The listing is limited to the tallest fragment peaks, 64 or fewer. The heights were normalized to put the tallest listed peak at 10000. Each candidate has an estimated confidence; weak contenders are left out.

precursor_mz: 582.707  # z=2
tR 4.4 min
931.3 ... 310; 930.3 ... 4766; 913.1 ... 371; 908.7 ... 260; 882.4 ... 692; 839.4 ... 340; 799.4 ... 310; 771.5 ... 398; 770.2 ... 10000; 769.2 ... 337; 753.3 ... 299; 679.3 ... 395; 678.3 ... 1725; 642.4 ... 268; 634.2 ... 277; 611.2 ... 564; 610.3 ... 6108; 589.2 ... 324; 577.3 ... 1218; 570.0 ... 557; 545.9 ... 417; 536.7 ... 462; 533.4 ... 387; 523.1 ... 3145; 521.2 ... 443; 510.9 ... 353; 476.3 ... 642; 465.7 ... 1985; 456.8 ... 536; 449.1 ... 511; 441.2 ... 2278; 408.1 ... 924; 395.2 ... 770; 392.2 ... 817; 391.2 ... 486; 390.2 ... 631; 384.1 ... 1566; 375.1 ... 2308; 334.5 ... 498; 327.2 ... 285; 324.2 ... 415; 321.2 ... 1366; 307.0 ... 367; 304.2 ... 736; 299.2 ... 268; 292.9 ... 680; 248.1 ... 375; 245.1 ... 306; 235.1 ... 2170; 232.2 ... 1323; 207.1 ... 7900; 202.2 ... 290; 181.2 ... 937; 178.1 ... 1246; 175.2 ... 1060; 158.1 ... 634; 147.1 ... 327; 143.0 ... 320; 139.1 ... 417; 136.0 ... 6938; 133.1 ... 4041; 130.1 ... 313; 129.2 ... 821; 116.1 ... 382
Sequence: AYC[Carbamidomethyl]C[Carbamidomethyl]SMC[Carbamidomethyl]GR
Posterior probability: 99%
Molecular formula: C43H69N15O15S4
Calculated mass: 1163.3980 Da
Share of listed intensity explained: 62%
Bond coverage: 7 of 8
Observed mass: 1163.399 Da
Residues the ladder does not order: A1-Y2
Annotation: 770.2 y(6); 207.1 a(2); 136.0 imm(Y); 610.3 y(5); 930.3 y(7); 523.1 y(4); 375.1 y(3)-17; 235.1 b(2); 465.7 y(7)(2+); 232.2 y(2); 175.2 y(1); 392.2 y(3); 395.2 b(3); 158.1 y(1)-17; 611.2 y(5) iso1; 931.3 y(7) iso1; 753.3 y(6)-17; 642.4 b(5)

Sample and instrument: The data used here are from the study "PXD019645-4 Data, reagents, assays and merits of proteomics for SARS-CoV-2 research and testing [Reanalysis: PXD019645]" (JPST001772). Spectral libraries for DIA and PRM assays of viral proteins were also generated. Digestion: trypsin. These spectra were measured on Orbitrap Fusion Lumos. Fragment masses are of low resolution, good to about 0.5 m/z.